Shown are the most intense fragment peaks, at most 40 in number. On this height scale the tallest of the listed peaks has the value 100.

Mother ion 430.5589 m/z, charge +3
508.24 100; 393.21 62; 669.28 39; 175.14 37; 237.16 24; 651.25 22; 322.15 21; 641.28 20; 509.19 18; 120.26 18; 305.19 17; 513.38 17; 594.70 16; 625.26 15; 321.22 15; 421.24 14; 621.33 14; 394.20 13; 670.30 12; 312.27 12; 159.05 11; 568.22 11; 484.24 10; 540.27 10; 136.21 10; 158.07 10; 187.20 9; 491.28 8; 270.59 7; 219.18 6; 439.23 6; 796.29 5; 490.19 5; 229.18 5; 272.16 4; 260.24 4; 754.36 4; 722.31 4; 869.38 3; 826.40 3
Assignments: y_1 +R 175.14, y_2 +F 322.15, y_3 +A 393.21, y_4 +D 508.24, y_5 +I 621.33, y_6 +T 722.31, y_7 +F 869.38, y_8 2+ +R 513.38, y_9 2+ +Y 594.70, b_3 +TYR 421.24, b_4 +F 568.22, b_5 +T 669.28, y_1-NH3 158.07, y_2-NH3 305.19, y_4-H2O 490.19, y_4-NH3 491.28, a_2 237.16, a_4 540.27, imm Y 136.21, y_3 isotope 394.20, y_4 isotope 509.19, b_5 isotope 670.30
Peptide: TYRFTIDAFR
Conf.: 99%
Modifications: none | Elemental formula: C60H88N16O16 | Monoisotopic mass: 1288.6564 Da | Bond coverage: 9 of 9

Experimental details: Proteins were cut into peptides with trypsin. The mass spectrometer used was Orbitrap Fusion, with HCD as the fragmentation method. Expect fragment mass errors of up to 0.5 m/z.